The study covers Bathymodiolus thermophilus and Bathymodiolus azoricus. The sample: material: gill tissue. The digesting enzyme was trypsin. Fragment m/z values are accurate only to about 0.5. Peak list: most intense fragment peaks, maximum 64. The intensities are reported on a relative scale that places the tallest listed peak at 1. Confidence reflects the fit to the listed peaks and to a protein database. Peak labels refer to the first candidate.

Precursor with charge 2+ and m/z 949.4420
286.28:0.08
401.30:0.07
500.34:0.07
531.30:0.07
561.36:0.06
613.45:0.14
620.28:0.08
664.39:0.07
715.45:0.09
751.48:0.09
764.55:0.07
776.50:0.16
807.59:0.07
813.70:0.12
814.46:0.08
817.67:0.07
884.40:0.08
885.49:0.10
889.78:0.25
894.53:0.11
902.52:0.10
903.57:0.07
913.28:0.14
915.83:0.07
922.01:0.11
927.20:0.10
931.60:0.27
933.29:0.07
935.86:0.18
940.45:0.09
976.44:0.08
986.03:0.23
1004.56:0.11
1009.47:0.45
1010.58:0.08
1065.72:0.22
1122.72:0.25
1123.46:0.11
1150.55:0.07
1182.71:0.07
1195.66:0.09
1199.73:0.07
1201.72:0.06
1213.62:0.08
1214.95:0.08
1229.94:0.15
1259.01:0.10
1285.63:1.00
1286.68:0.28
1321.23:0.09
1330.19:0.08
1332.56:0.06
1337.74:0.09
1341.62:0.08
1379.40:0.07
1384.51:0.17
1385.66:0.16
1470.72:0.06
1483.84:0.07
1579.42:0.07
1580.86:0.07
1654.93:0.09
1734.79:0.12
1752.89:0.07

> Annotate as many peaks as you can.
y11 1285.63, y9 1009.47, y11 13C 1286.68, y10 1122.72, b7 776.50, b6 613.45, y8 894.53, b9 1004.56, parent-H2O++ 940.45, b12 1337.74, b3 286.28, y9 13C 1010.58, y7 807.59, y13 1483.84, y5 561.36

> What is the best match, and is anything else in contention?
IDGEVVYLDSMDELDGK (very strong, 99%)

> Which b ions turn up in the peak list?
b3, b6, b7, b9 and b12.

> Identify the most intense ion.
The ion y11 gives the peak at m/z 1285.63; it corresponds to the last 11 residues (YLDSMDELDGK), charge 1+.

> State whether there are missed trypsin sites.
It has none.